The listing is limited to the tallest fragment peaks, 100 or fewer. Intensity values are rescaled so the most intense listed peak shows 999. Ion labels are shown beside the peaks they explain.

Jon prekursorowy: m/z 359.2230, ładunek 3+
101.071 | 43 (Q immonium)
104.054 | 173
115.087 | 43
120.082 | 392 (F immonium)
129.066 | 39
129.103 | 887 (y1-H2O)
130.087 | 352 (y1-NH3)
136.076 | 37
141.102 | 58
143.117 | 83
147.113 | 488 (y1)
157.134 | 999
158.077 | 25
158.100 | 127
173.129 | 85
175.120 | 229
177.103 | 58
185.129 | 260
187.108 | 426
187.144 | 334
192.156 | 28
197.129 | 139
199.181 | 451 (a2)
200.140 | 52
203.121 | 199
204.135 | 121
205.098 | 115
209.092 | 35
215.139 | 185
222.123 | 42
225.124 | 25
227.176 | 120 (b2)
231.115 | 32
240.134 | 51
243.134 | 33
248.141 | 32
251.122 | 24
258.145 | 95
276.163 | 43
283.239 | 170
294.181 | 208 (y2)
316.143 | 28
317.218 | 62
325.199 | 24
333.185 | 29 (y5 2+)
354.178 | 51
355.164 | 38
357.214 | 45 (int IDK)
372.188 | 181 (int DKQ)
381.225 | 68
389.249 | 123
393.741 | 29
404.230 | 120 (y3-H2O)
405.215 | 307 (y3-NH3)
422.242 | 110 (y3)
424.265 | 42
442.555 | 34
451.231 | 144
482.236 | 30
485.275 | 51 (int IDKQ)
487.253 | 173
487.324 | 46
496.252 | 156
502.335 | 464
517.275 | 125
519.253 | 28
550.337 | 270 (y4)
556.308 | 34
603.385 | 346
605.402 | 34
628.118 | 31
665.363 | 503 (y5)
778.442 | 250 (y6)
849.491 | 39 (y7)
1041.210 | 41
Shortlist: {"ILAIDKQFK": "99%"}
Modified residues: none; Elemental formula: C51H86N12O13; Monoisotopic mass: 1074.6437 Da; Precursor mass error: +3.2 ppm; Intensity explained: 43%; Bonds covered: 7 of 8; Observed mass: 1074.647 Da

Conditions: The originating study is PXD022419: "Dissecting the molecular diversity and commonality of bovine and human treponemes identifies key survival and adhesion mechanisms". enzyme=trypsin. Analysis was carried out on Q Exactive.